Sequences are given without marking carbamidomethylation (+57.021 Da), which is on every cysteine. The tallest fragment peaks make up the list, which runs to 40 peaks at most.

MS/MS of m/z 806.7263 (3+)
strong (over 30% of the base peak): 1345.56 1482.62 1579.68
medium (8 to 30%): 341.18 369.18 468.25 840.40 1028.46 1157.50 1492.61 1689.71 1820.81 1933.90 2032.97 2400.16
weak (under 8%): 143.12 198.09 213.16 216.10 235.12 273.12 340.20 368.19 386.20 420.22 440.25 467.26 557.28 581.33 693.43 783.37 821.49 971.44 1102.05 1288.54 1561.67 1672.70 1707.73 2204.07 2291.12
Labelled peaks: 420.22 y4, 557.28 y5, 783.37 y7, 840.40 y8, 971.44 y9, 1028.46 y10, 1157.50 y11, 1288.54 y12, 1345.56 y13, 1482.62 y14, 1579.68 y15, 1707.73 y16, 1820.81 y17, 1933.90 y18, 2032.97 y19, 1102.05 y21^2+, 216.10 b2, 273.12 b3, 386.20 b4, 1561.67 y15-H2O, 1689.71 y16-H2O, 198.09 b2-H2O, 368.19 b4-H2O, 369.18 b4-NH3, 467.26 b5-H2O, 468.25 b5-NH3, 581.33 b6-NH3, 693.43 b7-H2O, 821.49 b8-H2O, 213.16 internal IV, 235.12 internal PH
Sequences that fit: {"QSGIVLLQPHGMEGMGPEHSSAR": "secure"}
Modifications: none; Intensity explained: 84%; Bonds covered: 17 of 22; Organism: Trichoplusia ni; Neutral mass: 2417.157 Da; Residues whose order the peaks leave open: Q1-S2, P17-E18, S20-R23

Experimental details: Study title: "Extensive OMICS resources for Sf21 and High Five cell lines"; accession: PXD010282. The study's record names Spodoptera frugiperda and Trichoplusia ni. The sample: strain: High Five; material: cells; extract: tryptic peptides, high pH reversed-phase prefractionated; method: MaxQuant Andromeda peak list, HCD FTMS. Digestion of the proteins employed trypsin. Peaks come from MaxQuant's processed lists, in which most multiply charged fragments are given as 1+.